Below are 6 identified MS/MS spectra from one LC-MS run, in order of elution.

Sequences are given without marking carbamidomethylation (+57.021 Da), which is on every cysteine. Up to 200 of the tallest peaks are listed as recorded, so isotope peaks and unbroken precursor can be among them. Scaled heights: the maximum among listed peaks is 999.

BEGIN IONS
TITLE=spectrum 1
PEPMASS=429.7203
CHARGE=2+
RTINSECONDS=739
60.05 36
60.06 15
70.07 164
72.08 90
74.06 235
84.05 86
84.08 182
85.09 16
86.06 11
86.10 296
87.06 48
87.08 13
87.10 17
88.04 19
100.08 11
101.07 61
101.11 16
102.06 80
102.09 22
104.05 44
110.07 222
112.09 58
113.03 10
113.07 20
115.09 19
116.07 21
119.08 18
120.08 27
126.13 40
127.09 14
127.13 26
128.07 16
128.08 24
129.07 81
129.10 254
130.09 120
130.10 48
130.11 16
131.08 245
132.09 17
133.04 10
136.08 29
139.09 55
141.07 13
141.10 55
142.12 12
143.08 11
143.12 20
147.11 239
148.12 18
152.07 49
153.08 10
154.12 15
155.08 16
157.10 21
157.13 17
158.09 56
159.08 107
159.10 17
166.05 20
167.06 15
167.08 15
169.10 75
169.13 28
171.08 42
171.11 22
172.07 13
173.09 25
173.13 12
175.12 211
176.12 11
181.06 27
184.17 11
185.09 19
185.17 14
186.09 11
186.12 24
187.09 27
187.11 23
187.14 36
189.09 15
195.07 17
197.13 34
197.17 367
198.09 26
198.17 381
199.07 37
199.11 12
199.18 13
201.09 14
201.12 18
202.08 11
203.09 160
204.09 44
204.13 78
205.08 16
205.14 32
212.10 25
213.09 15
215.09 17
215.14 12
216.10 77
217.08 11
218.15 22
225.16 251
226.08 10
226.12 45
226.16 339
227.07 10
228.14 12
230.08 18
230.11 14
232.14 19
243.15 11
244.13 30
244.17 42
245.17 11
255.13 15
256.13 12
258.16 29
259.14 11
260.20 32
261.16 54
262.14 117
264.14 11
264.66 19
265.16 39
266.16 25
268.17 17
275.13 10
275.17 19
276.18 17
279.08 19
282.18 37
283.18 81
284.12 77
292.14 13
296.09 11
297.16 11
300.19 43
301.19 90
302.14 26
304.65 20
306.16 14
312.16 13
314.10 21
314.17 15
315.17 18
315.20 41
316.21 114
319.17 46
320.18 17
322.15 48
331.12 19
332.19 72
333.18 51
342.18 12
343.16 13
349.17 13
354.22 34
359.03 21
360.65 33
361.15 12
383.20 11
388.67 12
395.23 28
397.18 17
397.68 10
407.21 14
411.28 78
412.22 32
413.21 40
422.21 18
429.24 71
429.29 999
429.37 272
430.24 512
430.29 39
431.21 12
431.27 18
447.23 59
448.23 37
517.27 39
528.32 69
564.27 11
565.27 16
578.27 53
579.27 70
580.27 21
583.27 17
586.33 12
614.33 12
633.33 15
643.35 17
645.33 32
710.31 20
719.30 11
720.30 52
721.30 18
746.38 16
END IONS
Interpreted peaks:
147.11: y1 +K
261.16: y2 +N
332.19: y3 +A
528.32: y5 +PV
264.66: y5++
643.35: y6 +D
216.10: b2 +TN
331.12: b3 +D
129.10: y1-H2O
130.09: y1-NH3
243.15: y2-H2O
244.13: y2-NH3
315.17: y3-NH3
198.09: b2-H2O
199.07: b2-NH3
314.10: b3-NH3
74.06: a1
70.07: imm. P
72.08: imm. V
84.08: imm. K-NH3
87.06: imm. N
88.04: imm. D
101.11: imm. K
85.09: imm. K-NH3 13C
130.11: y1-H2O 13C
148.12: y1 13C
Likeliest peptide: TNDPVANK
Chance of being right: 95%
Alternatives: none in contention
Protein match: Putative carbonic anhydrase 5 (cah-5, Q10462)
Residues whose order the peaks leave open: T1-N2, P4-V5

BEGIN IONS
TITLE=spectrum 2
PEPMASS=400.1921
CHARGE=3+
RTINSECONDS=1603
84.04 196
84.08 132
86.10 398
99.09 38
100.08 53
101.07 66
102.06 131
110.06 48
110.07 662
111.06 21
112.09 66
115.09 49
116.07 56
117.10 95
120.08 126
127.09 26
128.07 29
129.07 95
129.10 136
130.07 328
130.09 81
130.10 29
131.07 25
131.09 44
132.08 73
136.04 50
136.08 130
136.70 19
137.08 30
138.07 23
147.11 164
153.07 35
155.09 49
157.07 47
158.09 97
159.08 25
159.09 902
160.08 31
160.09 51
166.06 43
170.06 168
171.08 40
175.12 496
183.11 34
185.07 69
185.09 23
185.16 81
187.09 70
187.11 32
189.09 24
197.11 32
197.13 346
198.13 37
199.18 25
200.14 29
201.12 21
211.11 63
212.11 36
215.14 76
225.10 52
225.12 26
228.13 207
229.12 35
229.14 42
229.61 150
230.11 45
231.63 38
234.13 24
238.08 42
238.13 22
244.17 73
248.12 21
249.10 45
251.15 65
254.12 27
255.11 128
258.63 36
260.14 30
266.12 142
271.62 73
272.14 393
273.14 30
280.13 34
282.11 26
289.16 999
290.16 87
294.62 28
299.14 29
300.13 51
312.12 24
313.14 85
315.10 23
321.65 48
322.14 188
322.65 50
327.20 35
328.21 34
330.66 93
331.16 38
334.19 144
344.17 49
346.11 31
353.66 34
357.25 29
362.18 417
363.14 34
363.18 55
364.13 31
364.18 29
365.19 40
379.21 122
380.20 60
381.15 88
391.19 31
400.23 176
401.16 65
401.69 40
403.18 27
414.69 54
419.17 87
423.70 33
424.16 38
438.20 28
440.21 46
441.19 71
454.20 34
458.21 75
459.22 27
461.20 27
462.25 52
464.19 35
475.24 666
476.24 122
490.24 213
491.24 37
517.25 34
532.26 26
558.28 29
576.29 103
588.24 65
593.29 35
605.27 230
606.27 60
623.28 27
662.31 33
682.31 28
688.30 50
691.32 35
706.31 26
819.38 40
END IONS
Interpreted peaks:
175.12: y1 +R
289.16: y2 +N
475.24: y3 +W
238.13: y3++
576.29: y4 +T
691.32: y5 +D
819.38: y6 +Q
380.20: b3 +EIH
623.28: b5 +QD
158.09: y1-NH3
272.14: y2-NH3
458.21: y3-NH3
229.61: y3-NH3++
558.28: y4-H2O
280.13: y4-NH3++
225.12: b2-H2O
362.18: b3-H2O
490.24: b4-H2O
605.27: b5-H2O
706.31: b6-H2O
353.66: b6-H2O++
102.06: a1
215.14: a2
251.15: int. IH
266.12: int. HQ
379.21: int. IHQ
381.15: int. HQD
84.04: imm. E-H2O
86.10: imm. L/I
101.07: imm. Q
110.07: imm. H
112.09: imm. R-NH3
159.09: imm. W
160.09: imm. W 13C
230.11: y3-NH3++ 13C
273.14: y2-NH3 13C
290.16: y2 13C
363.18: b3-H2O 13C
459.22: y3-NH3 13C
476.24: y3 13C
491.24: b4-H2O 13C
606.27: b5-H2O 13C
Likeliest peptide: EIHQDTWNR
Chance of being right: 99%
Alternatives: none in contention
Protein match: Nematode cuticle collagen N-terminal domain-containing protein (col-140, Q19813)
Residues whose order the peaks leave open: E1-H3

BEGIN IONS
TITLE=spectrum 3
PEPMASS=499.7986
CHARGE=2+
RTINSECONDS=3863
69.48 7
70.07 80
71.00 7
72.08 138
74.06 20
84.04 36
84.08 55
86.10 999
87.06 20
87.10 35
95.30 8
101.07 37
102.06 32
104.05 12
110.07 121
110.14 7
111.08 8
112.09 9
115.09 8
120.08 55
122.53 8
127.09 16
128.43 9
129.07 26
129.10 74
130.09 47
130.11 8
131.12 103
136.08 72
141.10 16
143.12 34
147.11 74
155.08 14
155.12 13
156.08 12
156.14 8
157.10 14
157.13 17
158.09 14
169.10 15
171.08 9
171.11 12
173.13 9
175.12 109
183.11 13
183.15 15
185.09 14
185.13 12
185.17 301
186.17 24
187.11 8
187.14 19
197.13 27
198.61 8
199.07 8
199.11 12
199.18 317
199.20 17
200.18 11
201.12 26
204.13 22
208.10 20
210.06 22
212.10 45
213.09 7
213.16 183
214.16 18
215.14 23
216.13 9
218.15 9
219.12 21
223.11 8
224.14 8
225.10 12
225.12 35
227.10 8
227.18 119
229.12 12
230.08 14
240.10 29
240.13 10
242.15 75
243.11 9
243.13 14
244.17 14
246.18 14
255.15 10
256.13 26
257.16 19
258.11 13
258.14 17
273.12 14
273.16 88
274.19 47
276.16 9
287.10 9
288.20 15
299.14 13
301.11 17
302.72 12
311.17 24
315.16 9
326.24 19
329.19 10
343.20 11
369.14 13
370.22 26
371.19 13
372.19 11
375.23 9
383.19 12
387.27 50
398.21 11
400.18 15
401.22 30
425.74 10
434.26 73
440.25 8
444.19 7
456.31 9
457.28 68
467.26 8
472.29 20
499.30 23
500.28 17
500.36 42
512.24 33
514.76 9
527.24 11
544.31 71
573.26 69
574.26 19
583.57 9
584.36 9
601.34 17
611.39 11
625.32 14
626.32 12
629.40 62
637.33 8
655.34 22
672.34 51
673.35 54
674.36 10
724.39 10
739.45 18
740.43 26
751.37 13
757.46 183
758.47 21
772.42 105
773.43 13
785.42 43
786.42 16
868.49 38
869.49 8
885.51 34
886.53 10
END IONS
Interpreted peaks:
147.11: y1 +K
246.18: y2 +V
457.28: y4 +PN
544.31: y5 +S
673.35: y6 +E
772.42: y7 +V
885.51: y8 +I
227.18: b2 +LI
326.24: b3 +V
129.10: y1-H2O
130.09: y1-NH3
343.20: y3-NH3
440.25: y4-NH3
655.34: y6-H2O
199.18: a2
157.10: int. SP-CO
185.09: int. SP
185.17: int. IV-CO
201.12: int. VE-CO
212.10: int. PN
213.16: int. IV
229.12: int. VE
299.14: int. SPN
311.17: int. PNV
398.21: int. SPNV
70.07: imm. P
72.08: imm. V
84.04: imm. E-H2O
84.08: imm. K-NH3
86.10: imm. L/I
87.06: imm. N
102.06: imm. E
87.10: imm. L/I 13C
130.11: y1-H2O 13C
186.17: int. IV-CO 13C
200.18: a2 13C
214.16: int. IV 13C
773.43: y7 13C
Likeliest peptide: LIVESPNVK
Chance of being right: 99%
Alternatives: none in contention
Protein match: Inositol-3-phosphate synthase (inos-1, G5ED01)
Residues whose order the peaks leave open: P6-N7

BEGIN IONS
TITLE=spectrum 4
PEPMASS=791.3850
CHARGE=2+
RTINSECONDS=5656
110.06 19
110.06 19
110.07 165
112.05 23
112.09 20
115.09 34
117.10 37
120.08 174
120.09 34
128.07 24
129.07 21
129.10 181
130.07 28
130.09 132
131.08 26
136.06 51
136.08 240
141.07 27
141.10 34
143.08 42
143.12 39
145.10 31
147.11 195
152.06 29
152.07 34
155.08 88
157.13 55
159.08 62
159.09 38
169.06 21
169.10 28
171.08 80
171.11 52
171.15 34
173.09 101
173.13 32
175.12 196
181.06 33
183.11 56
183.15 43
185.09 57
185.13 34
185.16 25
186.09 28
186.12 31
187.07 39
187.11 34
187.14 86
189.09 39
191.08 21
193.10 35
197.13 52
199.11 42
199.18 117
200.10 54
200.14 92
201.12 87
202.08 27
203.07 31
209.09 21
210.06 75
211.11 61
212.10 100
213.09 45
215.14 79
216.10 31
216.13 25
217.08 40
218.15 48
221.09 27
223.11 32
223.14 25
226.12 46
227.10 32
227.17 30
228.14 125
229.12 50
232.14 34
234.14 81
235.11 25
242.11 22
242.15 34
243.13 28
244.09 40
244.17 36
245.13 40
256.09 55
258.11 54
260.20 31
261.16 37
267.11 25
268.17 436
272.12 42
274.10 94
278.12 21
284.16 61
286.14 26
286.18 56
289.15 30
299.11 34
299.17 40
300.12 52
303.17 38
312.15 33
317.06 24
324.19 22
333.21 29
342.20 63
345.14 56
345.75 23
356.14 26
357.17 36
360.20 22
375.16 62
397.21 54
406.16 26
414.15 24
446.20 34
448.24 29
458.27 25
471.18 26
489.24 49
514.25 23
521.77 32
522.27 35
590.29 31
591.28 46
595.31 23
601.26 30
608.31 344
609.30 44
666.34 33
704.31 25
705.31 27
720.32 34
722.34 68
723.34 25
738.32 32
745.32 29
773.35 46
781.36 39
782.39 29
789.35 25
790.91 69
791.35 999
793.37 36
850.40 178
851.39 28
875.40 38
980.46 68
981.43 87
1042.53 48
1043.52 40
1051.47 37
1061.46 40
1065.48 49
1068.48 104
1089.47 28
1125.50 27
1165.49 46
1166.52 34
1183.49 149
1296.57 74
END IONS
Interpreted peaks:
147.11: y1 +K
234.14: y2 +S
397.21: y3 +Y
608.31: y5 +PN
722.34: y6 +N
793.37: y7 +A
850.40: y8 +G
981.43: y9 +M
1068.48: y10 +S
1183.49: y11 +D
1296.57: y12 +L
173.09: b2 +AT
286.18: b3 +L
129.10: y1-H2O
130.09: y1-NH3
216.13: y2-H2O
590.29: y5-H2O
591.28: y5-NH3
705.31: y6-NH3
1051.47: y10-NH3
1165.49: y11-H2O
155.08: b2-H2O
268.17: b3-H2O
145.10: a2
782.39: p-H2O++
342.20: int. LLD
375.16: int. PNY
136.08: imm. Y
723.34: y6 13C
Likeliest peptide: ATLLDSMGANPNYSK
Chance of being right: 99%
Alternatives: none in contention
Residues whose order the peaks leave open: A1-T2, P11-N12

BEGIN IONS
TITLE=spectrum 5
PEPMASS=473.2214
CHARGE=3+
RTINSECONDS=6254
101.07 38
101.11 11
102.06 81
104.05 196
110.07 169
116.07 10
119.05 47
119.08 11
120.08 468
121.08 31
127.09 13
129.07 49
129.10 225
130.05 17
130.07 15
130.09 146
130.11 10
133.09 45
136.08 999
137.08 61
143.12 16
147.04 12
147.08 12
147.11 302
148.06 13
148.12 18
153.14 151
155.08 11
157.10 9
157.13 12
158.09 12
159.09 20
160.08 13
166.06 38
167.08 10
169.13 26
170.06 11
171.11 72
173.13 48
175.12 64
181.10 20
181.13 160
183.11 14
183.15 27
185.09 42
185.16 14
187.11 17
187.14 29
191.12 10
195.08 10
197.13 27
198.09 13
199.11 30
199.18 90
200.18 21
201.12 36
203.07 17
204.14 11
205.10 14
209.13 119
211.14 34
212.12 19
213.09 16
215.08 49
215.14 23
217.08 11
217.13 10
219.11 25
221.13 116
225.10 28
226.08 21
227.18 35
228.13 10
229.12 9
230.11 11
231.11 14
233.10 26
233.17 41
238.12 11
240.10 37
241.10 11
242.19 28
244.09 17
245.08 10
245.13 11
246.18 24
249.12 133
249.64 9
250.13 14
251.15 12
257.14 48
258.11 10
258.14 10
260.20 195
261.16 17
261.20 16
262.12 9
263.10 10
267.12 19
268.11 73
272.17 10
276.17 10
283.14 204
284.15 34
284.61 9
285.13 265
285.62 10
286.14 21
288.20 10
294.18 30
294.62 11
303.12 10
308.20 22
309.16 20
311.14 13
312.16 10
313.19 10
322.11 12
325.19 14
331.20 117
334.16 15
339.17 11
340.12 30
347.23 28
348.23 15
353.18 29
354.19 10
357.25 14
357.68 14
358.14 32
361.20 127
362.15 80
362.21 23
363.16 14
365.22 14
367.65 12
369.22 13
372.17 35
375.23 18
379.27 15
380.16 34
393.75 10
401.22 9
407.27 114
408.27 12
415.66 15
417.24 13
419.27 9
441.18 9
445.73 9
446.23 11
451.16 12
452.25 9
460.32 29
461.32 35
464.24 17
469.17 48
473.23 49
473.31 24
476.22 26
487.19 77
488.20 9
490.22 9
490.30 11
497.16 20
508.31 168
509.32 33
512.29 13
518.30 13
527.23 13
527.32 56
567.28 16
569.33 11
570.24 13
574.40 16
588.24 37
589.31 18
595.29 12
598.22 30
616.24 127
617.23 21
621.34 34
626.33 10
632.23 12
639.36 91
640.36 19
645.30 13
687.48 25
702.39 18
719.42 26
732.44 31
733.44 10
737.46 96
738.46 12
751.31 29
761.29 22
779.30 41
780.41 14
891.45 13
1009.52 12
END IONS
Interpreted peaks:
147.11: y1 +K
260.20: y2 +L
407.27: y3 +F
204.14: y3++
508.31: y4 +T
639.36: y5 +M
285.13: b2 +FH
372.17: b3 +S
487.19: b4 +D
616.24: b5 +E
779.30: b6 +Y
129.10: y1-H2O
130.09: y1-NH3
242.19: y2-H2O
490.30: y4-H2O
621.34: y5-H2O
598.22: b5-H2O
761.29: b6-H2O
257.14: a2
588.24: a5
751.31: a6
203.07: int. SD
205.10: int. MT-CO
215.08: int. MT-H2O
217.08: int. DE-CO
221.13: int. TF-CO
225.10: int. HS
231.11: int. TF-H2O
233.10: int. MT
233.17: int. FL-CO
245.08: int. DE
249.12: int. TF
261.16: int. FL
322.11: int. HSD-H2O
340.12: int. HSD
362.15: int. MTF-H2O
362.21: int. TFL
380.16: int. MTF
101.11: imm. K
102.06: imm. E
104.05: imm. M
110.07: imm. H
120.08: imm. F
136.08: imm. Y
121.08: imm. F 13C
137.08: imm. Y 13C
148.12: y1 13C
250.13: int. TF 13C
258.14: a2 13C
261.20: y2 13C
286.14: b2 13C
363.16: int. MTF-H2O 13C
408.27: y3 13C
509.32: y4 13C
640.36: y5 13C
Likeliest peptide: FHSDEYMTFLK
Chance of being right: 99%
Alternatives: none in contention
Protein match: Histone deacetylase 1 (hda-1, O17695)
Residues whose order the peaks leave open: F1-H2

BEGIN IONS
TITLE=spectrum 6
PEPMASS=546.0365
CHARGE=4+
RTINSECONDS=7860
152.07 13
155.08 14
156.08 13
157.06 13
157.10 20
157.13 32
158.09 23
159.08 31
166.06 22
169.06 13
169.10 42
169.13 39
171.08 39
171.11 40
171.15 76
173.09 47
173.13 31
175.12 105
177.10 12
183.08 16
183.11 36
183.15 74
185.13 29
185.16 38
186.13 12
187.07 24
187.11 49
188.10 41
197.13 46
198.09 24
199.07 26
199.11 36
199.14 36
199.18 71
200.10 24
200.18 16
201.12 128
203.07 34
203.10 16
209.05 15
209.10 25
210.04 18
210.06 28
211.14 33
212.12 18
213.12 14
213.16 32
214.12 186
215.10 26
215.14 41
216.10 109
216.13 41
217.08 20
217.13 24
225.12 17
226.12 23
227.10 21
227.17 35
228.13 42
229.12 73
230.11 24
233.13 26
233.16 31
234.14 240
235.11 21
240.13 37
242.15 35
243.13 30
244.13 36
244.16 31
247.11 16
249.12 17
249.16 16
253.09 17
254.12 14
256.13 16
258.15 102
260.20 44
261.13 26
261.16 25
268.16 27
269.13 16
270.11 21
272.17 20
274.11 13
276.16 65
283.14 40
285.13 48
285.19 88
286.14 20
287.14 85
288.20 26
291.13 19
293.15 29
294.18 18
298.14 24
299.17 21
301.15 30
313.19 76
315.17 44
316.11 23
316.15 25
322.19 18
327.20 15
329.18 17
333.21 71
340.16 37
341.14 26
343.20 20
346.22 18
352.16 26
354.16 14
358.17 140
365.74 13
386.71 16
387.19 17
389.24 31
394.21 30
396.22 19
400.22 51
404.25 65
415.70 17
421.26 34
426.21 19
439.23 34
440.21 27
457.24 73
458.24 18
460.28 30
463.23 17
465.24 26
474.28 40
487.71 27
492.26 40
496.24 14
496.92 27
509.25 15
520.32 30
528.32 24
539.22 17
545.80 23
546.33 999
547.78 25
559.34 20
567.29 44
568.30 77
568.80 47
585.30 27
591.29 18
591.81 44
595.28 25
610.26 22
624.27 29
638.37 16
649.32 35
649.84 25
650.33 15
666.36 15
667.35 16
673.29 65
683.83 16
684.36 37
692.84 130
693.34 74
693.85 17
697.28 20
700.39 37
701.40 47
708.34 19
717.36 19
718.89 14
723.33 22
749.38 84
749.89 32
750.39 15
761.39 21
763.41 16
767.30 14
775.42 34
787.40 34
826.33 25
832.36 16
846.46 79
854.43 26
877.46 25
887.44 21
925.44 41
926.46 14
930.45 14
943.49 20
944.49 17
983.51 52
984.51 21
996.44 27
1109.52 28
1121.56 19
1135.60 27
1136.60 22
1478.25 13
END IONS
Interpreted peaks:
276.16: y2 +EK
389.24: y3 +L
460.28: y4 +A
559.34: y5 +V
775.42: y7 +SE
846.46: y8 +A
983.51: y9 +H
492.26: y9++
591.81: y11++ +AQ
649.32: y12++ +D
692.84: y13++ +S
749.38: y14++ +L
216.10: b2 +NT
287.14: b3 +A
358.17: b4 +A
457.24: b5 +V
585.30: b6 +Q
684.36: b7 +V
258.15: y2-H2O
547.78: y10-NH3++
683.83: y13-H2O++
854.43: y16-NH3++
198.09: b2-H2O
199.07: b2-NH3
269.13: b3-H2O
270.11: b3-NH3
340.16: b4-H2O
341.14: b4-NH3
439.23: b5-H2O
440.21: b5-NH3
567.29: b6-H2O
666.36: b7-H2O
667.35: b7-NH3
188.10: a2
226.12: int. TAA-H2O
242.15: int. AAV
244.13: int. TAA
298.14: int. LSD-H2O
299.17: int. AVQ
316.15: int. LSD
327.20: int. VQV
343.20: int. TAAV
387.19: int. LSDA
458.24: b5 13C
693.34: y13++ 13C
749.89: y14++ 13C
750.39: y14++ 13C2
984.51: y9 13C
Likeliest peptide: NTAAVQVLSDAQHASEVALEK
Chance of being right: 99%
Alternatives: none in contention
Protein match: Peptidase_M16 domain-containing protein (ucr-2.1, G5EDD1)
Residues whose order the peaks leave open: N1-T2, A11-Q12, S15-E16, E20-K21

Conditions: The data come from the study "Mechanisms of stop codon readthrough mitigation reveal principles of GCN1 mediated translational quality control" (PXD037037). Organisms in this study: Caenorhabditis elegans and Homo sapiens. The proteins had been digested by trypsin. The peptide ions were fragmented by HCD; the mass spectrometer was Q Exactive HF.